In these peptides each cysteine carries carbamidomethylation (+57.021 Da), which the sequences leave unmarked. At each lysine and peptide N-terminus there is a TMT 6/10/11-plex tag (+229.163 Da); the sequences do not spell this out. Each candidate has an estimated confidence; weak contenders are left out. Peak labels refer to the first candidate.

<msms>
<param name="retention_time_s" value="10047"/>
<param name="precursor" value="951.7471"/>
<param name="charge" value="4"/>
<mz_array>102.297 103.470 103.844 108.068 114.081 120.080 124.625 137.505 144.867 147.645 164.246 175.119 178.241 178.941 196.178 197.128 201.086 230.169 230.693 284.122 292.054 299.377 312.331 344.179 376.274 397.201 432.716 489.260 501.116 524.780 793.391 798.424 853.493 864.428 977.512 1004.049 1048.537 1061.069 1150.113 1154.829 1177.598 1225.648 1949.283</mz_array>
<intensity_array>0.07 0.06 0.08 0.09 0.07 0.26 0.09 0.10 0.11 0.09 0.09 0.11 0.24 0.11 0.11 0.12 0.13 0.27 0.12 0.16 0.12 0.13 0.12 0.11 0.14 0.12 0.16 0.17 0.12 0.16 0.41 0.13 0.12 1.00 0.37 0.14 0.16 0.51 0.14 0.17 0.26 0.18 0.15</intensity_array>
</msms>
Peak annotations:
120.080: imm F
175.119: y1
230.169: intact tag
793.391: b5
864.428: b6
977.512: b7
1177.598: b9
Candidate sequences:
1) TAFDEAIAELDTLNEESYKDSTLIM(+15.99)QLLR: 0.60
Neutral mass: 3802.959 Da

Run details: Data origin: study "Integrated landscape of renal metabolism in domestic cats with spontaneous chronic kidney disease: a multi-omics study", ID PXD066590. Sample: Felis catus. Recorded for this sample: material: kidney cortex. Proteins were digested with trypsin. Instrument: Orbitrap Fusion Lumos.